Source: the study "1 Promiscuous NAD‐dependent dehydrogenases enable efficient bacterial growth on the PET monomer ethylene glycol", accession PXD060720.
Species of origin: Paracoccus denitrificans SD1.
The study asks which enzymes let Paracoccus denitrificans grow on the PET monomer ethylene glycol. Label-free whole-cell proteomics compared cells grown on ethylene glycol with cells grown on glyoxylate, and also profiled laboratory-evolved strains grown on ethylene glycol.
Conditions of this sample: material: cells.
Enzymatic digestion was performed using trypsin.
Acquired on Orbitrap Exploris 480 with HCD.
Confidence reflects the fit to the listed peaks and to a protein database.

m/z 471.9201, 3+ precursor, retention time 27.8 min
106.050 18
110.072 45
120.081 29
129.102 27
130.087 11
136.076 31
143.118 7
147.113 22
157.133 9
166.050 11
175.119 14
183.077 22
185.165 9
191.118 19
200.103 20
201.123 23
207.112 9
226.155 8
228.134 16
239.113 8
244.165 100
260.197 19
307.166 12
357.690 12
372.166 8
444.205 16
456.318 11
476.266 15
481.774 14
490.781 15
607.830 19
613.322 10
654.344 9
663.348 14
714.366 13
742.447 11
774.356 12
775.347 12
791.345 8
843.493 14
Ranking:
1. AQSFHTGQTPVLK [very strong]
Modifications: none | Precursor error: -1.9 ppm | Bonds covered: 7 of 12 | Organism: Paracoccus denitrificans
Explained peaks: 110.07 imm. H, 120.08 imm. F, 129.10 y1-H2O, 147.11 y1, 183.08 b2-NH3, 200.10 b2, 607.83 y11(2+), 260.20 y2, 490.78 y9(2+), 663.35 y12-NH3(2+), 481.77 y9-H2O(2+), 843.49 y8, 742.45 y7, 456.32 y4, 130.09 y1-NH3, 372.17 internal SFH